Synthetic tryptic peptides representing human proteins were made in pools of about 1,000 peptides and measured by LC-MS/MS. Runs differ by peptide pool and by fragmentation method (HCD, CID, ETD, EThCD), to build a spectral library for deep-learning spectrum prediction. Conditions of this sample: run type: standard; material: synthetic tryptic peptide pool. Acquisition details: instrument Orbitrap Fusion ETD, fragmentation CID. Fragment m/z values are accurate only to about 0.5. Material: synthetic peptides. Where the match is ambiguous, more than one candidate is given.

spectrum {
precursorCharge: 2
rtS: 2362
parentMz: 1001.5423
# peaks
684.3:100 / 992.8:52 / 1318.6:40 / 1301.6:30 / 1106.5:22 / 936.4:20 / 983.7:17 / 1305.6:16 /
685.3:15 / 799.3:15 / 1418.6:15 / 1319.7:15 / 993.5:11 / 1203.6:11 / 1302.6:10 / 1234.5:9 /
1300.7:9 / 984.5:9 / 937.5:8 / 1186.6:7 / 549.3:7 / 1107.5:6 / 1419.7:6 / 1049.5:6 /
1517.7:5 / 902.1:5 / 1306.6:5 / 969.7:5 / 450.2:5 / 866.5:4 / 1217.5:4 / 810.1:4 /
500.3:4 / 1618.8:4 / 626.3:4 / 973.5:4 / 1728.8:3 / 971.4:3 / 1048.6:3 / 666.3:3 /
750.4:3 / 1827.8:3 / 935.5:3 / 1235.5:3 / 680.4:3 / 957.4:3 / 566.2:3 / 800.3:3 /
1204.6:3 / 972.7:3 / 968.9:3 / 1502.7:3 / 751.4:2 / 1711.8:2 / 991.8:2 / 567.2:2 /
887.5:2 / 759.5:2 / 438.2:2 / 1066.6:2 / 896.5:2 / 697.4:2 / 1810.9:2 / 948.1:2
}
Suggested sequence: QAALTVLAQGLHDPSPEVR
Confidence: high, 99%
PTMs: none; Molecular formula: C87H144N26O28; Theoretical neutral mass: 2001.0643 Da; Error: +2.9 ppm; Matched intensity: 85%; Bond coverage: 14 of 18; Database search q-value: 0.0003; Measured neutral mass: 2001.070 Da; Order taken from the database: Q1-A2, G10-L11, P14-S15, P16-E17
What each peak is: y4 = 500.3, y6 = 684.3, y7 = 799.3, y8 = 936.4, y10 = 1106.5, y11 = 1234.5, y12 = 1305.6, y13 = 1418.6, y14 = 1517.7, y14(2+) = 759.5, y15 = 1618.8, y15(2+) = 810.1, y16(2+) = 866.5, y17(2+) = 902.1, b7 = 697.4, b9 = 896.5, b11 = 1066.6, b12 = 1203.6, b13 = 1318.6, b15 = 1502.7, b17 = 1728.8, b18 = 1827.8, y6-18 = 666.3, y11-17 = 1217.5, b6-18 = 566.2, b7-17 = 680.4, b8-18 = 750.4, b10-18 = 935.5, b11-18 = 1048.6, b12-17 = 1186.6, b13-18 = 1300.7, b13-17 = 1301.6, b17-17 = 1711.8, b18-17 = 1810.9, p-18(2+) = 992.8, p-17(2+) = 993.5, y6+i = 685.3, y7+i = 800.3, y10+i = 1107.5, b12+i = 1204.6, y11+i = 1235.5, b13-17+i = 1302.6, y12+i = 1306.6, b13+i = 1319.7, y13+i = 1419.7